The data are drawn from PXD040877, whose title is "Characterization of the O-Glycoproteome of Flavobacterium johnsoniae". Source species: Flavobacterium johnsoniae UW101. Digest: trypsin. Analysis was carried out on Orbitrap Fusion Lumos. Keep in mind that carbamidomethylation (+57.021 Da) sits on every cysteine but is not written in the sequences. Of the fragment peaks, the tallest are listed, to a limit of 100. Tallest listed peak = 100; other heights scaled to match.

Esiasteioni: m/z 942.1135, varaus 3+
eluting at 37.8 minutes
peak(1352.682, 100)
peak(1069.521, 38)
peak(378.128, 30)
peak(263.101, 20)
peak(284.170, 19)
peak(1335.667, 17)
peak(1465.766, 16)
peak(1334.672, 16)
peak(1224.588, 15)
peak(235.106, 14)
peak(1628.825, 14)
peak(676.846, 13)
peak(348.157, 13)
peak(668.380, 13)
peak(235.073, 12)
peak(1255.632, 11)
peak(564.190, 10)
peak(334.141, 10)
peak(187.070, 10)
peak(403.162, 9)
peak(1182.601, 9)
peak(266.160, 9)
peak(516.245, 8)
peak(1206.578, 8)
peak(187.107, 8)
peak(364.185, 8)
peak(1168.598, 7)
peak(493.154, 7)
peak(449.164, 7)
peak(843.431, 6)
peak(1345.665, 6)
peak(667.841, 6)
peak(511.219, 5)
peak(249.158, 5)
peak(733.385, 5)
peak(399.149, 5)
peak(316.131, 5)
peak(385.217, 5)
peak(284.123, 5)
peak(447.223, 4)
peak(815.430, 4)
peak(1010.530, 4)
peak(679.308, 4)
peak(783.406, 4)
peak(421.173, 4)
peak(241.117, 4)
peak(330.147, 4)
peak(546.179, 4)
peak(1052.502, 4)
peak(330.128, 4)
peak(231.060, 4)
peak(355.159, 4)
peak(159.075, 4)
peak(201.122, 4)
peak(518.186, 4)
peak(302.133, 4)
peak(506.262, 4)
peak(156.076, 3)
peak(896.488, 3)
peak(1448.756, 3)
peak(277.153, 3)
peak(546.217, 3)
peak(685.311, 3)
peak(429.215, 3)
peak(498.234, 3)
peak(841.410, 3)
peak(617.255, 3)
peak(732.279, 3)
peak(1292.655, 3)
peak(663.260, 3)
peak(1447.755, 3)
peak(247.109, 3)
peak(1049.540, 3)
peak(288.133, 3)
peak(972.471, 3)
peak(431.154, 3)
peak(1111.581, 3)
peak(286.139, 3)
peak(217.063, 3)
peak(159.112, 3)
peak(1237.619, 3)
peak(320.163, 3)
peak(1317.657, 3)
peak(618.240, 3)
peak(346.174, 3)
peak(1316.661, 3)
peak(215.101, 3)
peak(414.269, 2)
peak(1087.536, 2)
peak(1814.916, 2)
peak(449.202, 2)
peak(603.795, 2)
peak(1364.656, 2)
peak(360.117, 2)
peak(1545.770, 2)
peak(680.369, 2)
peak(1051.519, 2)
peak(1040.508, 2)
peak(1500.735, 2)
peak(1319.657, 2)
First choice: ADFDDVSVM[Oxidation]SLYLPSGTNIDRLDHK (99%)
PTMs: oxidation on M9
Calculated monoisotopic mass: 2823.3385 Da
Precursor mass error: -7.0 ppm
Protein match: Exodeoxyribonuclease III Xth (Fjoh_0832, A5FLQ0)
Location: 98-122
Species: Flavobacterium johnsoniae
Observed mass: 2823.319 Da
Annotation: [(159.075, "a2"), (159.112, "internal-VS-CO"), (187.070, "b2"), (187.107, "internal-VS"), (201.122, "internal-SL"), (215.101, "internal-DV"), (217.063, "internal-M[Oxidation]S-H2O"), (231.060, "internal-DD"), (235.073, "internal-M[Oxidation]S"), (235.106, "internal-DF-CO"), (247.109, "internal-VM[Oxidation]"), (249.158, "internal-LY-CO"), (263.101, "internal-DF"), (266.160, "y2-H2O"), (277.153, "internal-LY"), (284.123, "internal-DVS-H2O"), (284.170, "y2"), (302.133, "internal-DVS"), (316.131, "b3-H2O"), (330.128, "internal-DDV"), (330.147, "internal-M[Oxidation]SL-H2O"), (334.141, "b3"), (346.174, "internal-SLY-H2O"), (348.157, "internal-M[Oxidation]SL"), (364.185, "internal-SLY"), (378.128, "internal-DFD"), (385.217, "internal-IDR"), (421.173, "internal-SVM[Oxidation]S"), (431.154, "b4-H2O"), (447.223, "internal-VM[Oxidation]SL"), (449.164, "b4"), (493.154, "internal-DFDD"), (511.219, "internal-M[Oxidation]SLY"), (546.179, "b5-H2O"), (564.190, "b5"), (663.260, "b6"), (667.841, "y12-H2O++"), (668.380, "y5"), (676.846, "y12++"), (732.279, "b7-H2O"), (733.385, "y13++"), (783.406, "y6"), (896.488, "y7"), (1010.530, "y8"), (1111.581, "y9"), (1168.598, "y10"), (1237.619, "y11-H2O"), (1255.632, "y11"), (1334.672, "y12-H2O"), (1335.667, "y12-NH3"), (1352.682, "y12"), (1447.755, "y13-H2O"), (1448.756, "y13-H2O M+1"), (1465.766, "y13"), (1628.825, "y14")]